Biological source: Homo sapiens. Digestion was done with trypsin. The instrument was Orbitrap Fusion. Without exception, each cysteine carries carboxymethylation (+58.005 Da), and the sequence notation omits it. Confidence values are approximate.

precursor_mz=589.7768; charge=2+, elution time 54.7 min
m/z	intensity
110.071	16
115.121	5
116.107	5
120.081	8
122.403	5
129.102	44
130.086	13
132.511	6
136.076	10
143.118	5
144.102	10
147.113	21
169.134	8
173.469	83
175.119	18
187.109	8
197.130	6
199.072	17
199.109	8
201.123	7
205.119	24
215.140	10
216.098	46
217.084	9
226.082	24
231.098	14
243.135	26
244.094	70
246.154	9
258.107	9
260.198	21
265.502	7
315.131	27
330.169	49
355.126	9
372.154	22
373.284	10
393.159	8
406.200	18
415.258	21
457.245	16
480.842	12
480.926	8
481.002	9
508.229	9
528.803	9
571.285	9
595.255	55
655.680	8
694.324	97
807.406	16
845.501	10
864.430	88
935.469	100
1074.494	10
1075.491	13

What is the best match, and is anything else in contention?
NEAGIVSCTAR
P(correct): 0.99

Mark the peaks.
{"y1": 175.119, "y2": 246.154, "y5": 595.255, "y6": 694.324, "y7": 807.406, "y8": 864.430, "y9": 935.469, "b2": 244.094, "b3": 315.131, "b4": 372.154, "b2-H2O": 226.082, "b4-NH3": 355.126, "a2": 216.098, "VS internal": 187.109}

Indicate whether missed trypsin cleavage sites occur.
There are none.

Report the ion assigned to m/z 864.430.
The peak at m/z 864.430 is the ion y8, which here means the last 8 residues (GIVSCTAR), charge 1+.